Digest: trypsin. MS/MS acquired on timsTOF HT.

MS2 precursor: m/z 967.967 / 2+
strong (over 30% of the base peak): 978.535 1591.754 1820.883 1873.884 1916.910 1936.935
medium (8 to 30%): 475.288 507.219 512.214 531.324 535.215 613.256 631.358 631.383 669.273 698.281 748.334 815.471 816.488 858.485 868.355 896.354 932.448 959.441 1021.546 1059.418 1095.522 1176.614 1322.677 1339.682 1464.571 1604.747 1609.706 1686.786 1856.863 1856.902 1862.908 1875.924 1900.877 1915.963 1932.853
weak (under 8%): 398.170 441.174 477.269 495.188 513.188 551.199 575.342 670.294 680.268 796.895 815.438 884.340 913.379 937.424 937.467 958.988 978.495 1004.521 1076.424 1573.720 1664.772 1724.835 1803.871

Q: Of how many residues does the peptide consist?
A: Peptide length = 17 residues.

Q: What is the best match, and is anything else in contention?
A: NPNDATNWYN[+0.9840]LGVLQSK, probable, 90%

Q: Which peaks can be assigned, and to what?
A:
475.288	y4+
631.383	y6+
1322.677	y11+
1820.883	y16+
441.174	b4+
512.214	b5+
613.256	b6+
913.379	b8+
1076.424	b9+
1573.720	b14+
1004.521	y9-H2O+
1591.754	y14-H2O+
796.895	y14-NH3++
1803.871	y16-NH3+
495.188	b5-NH3+
896.354	b8-NH3+
1059.418	b9-NH3+
959.441	precursor-NH3++
398.170	internal PNDA